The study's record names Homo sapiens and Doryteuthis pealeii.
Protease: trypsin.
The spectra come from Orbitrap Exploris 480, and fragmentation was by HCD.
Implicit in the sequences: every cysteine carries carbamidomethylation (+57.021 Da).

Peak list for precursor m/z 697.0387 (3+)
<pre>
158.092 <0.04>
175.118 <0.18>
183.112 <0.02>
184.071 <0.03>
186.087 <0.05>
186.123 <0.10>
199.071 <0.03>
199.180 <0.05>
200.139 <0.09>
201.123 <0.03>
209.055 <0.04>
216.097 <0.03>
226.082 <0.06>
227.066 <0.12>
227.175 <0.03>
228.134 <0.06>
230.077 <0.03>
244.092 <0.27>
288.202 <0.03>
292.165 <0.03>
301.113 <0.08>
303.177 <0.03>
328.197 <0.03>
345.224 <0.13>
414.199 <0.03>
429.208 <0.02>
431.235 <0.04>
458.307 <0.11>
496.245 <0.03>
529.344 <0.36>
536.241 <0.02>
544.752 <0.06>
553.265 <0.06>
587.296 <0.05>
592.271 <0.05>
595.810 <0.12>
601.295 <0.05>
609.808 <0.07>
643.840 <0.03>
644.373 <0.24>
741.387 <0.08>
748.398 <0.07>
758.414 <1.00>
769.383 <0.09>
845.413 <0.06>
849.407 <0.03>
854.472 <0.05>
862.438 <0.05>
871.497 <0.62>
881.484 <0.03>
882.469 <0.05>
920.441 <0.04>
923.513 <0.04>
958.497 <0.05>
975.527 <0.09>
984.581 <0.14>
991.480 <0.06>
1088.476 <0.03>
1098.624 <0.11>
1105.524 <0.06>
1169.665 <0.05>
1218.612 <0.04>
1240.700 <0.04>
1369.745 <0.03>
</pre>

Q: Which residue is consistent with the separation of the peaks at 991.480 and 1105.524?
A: Gap of 114.044 observed, consistent with residue mass 114.043 for asparagine (N).

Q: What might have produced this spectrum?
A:
1. DQGKYKEAANLLNDALGIR (99%)

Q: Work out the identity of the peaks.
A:
| m/z | ion |
|---|---|
| 175.118 | y1 |
| 288.202 | y2 |
| 345.224 | y3 |
| 458.307 | y4 |
| 529.344 | y5 |
| 644.373 | y6 |
| 758.414 | y7 |
| 871.497 | y8 |
| 984.581 | y9 |
| 1098.624 | y10 |
| 1169.665 | y11 |
| 1240.700 | y12 |
| 1369.745 | y13 |
| 923.513 | y17 2+ |
| 244.092 | b2 |
| 301.113 | b3 |
| 429.208 | b4 |
| 592.271 | b5 |
| 849.407 | b7 |
| 920.441 | b8 |
| 991.480 | b9 |
| 496.245 | b9 2+ |
| 1105.524 | b10 |
| 553.265 | b10 2+ |
| 1218.612 | b11 |
| 609.808 | b11 2+ |
| 158.092 | y1-NH3 |
| 328.197 | y3-NH3 |
| 741.387 | y7-NH3 |
| 854.472 | y8-NH3 |
| 226.082 | b2-H2O |
| 227.066 | b2-NH3 |
| 544.752 | b10-NH3 2+ |
| 601.295 | b11-NH3 2+ |
| 216.097 | a2 |
| 186.087 | int QG |
| 186.123 | int GK |
| 199.180 | int LL-CO |
| 200.139 | int NL-CO |
| 227.175 | int LL |
| 228.134 | int NL |
| 230.077 | int ND |
| 292.165 | int KY |
| 414.199 | int LNDA |

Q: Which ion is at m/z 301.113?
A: The ion b3 accounts for m/z 301.113: the first 3 residues (DQG), charge 1+.

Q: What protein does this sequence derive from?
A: Kinesin light chain (P46825, Doryteuthis pealeii), residues 274 to 292.

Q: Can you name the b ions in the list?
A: b2, b3, b4, b5, b7, b8, b9, b10 and b11.